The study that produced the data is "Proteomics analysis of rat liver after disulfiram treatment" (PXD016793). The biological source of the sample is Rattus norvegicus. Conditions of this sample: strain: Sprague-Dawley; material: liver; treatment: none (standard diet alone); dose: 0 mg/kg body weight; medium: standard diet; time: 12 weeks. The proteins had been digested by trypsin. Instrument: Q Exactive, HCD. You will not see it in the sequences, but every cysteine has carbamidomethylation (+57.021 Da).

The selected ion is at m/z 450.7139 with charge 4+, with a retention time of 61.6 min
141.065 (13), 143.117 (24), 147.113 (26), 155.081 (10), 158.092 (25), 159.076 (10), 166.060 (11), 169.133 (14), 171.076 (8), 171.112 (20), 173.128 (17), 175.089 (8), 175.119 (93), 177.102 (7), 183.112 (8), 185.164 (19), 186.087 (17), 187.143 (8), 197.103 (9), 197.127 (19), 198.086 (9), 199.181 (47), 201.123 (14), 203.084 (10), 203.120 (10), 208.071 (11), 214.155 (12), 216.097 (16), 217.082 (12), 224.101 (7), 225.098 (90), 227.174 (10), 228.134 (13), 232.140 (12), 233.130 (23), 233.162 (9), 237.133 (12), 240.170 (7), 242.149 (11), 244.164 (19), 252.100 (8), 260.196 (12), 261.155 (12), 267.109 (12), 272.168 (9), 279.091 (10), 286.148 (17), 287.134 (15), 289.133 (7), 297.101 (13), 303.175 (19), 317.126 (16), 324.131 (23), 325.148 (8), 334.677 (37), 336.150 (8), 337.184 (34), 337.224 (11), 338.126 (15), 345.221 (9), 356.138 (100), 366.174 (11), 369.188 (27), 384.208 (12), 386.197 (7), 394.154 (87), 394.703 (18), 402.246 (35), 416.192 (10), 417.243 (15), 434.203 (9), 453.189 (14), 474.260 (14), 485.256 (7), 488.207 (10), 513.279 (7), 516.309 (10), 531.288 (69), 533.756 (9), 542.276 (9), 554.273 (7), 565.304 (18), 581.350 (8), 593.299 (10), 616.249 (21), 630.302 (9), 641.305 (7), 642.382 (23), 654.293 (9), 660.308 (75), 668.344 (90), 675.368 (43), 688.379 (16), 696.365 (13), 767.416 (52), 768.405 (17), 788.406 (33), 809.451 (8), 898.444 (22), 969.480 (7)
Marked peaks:
y(1) +R 175.119
y(2) +Q 303.175
y(3) +V 402.246
y(4) +E 531.288
y(5) +H 668.344
y(5)^2 334.677
y(6) +V 767.416
y(6)^2 384.208
y(7) +M 898.444
y(8) +A 969.480
y(8)^2 485.256
y(9)^2 +N 542.276
b(2) +SH 225.098
b(3) +M 356.138
b(4) +P 453.189
b(5) +Y 616.249
y(1)-NH3 158.092
y(2)-NH3 286.148
y(4)-H2O 513.279
y(9)-NH3^2 533.756
b(3)-H2O 338.126
a(2) 197.103
internal TNA 287.134
internal NAM 317.126
internal VHE 366.174
internal NAMV 416.192
Peptide call: SHMPYTNAMVHEVQR (high)
Mods: none; Intensity explained: 41%; Bonds covered: 13 of 14; Species: Rattus norvegicus